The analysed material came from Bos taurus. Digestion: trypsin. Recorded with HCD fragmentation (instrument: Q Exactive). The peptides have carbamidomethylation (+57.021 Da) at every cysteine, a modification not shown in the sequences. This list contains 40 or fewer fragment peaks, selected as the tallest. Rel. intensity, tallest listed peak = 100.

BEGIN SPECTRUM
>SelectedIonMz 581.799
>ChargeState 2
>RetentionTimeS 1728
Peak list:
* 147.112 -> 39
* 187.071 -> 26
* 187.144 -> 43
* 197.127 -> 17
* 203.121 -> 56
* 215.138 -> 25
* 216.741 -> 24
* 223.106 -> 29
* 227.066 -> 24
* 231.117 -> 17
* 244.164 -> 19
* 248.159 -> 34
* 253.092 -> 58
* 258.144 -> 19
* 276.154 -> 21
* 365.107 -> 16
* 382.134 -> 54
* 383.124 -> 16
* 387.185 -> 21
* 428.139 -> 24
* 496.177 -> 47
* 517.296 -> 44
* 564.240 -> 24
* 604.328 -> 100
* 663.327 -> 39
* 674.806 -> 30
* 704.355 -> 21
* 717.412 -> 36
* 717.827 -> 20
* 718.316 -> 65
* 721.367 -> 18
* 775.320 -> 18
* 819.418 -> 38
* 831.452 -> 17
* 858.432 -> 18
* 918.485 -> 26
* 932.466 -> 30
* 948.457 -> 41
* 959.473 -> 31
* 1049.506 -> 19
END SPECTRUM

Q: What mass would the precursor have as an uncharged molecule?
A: Evaluating 2 × (m/z − 1.00728) gives 1161.583 Da.

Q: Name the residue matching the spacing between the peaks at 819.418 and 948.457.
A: They sit 129.039 apart, and that matches glutamate (E) (residue mass 129.043).

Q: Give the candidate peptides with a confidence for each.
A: ITEGVSDINSK (99%)

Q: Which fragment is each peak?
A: y1 at 147.112 | a2 at 187.144 | b2-H2O at 197.127 | b2 at 215.138 | internal TEGV at 387.185 | y6 at 663.327 | y8 at 819.418 | y9 at 948.457 | y10 at 1049.506

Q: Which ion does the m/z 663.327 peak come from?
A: You are looking at y6 at m/z 663.327, which corresponds to the last 6 residues (SDINSK), charge 1+.